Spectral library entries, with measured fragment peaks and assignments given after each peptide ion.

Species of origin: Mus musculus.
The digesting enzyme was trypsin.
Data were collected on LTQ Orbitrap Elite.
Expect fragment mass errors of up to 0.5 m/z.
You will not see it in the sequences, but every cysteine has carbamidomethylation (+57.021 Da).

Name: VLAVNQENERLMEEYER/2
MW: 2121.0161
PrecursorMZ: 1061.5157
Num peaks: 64
467.28 70 y3
563.61 23 y8++
578.35 17 y4-H2O
579.50 18
596.25 77 y4
597.47 15
684.65 15
685.27 71 y10++
707.48 14
725.44 27 y5
749.50 15 y11++
771.25 16
805.00 16
813.94 20
853.08 23
856.35 42 y6
870.58 18 y13++
920.20 21 y14++
951.63 25
955.76 41 y15++
969.45 60 y7
970.44 34 y7 isotope
980.53 15 b9-NH3
982.53 15
996.71 16
997.71 15
1012.29 19 y16++
1026.23 72
1030.50 19
1032.08 21
1035.32 26
1043.69 31
1044.49 50
1045.32 36
1052.89 99 precursor-H2O++
1108.54 50 y8-NH3
1125.57 59 y8
1126.84 18
1153.60 34 b10
1163.17 15
1237.38 22
1238.64 25
1266.85 20 b11
1334.73 15
1351.76 35
1352.79 20
1368.53 25 y10
1369.71 21 y10 isotope
1398.06 26
1480.76 19 y11-NH3
1481.95 23
1526.82 100 b13
1527.98 74 b13 isotope
1655.86 60 b14
1656.82 33 b14 isotope
1679.98 15
1722.89 33
1723.75 20
1921.19 17
1948.03 73 b16
1948.97 72 b16 isotope
1950.11 22
1966.10 19
1967.10 21
Chance of being right: 0.99